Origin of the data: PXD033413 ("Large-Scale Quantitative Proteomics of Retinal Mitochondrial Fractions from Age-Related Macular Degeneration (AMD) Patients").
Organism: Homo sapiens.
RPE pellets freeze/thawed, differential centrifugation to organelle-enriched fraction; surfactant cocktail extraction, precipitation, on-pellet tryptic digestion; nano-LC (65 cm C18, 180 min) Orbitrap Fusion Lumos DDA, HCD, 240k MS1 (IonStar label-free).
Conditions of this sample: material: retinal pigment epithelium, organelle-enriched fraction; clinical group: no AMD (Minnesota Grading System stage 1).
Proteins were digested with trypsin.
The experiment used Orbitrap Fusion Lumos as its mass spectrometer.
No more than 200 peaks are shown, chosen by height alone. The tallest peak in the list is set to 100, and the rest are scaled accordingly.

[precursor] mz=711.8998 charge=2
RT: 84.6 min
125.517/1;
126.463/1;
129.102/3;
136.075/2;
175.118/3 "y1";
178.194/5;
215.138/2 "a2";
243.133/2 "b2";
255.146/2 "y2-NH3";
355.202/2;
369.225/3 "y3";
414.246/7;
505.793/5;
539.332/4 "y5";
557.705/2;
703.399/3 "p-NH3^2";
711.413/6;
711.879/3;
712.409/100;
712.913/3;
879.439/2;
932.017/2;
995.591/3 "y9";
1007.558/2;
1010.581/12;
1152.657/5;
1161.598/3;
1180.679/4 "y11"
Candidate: LEGQETLLGLPPR - 0.90
Chemical formula: C63H107N17O20 | Monoisotopic mass: 1421.7878 Da | Precursor mass error: -2.0 ppm | Intensity explained: 14% | Backbone bonds with an ion: 5 of 12 | Species: Homo sapiens | Precursor neutral mass: 1421.785 Da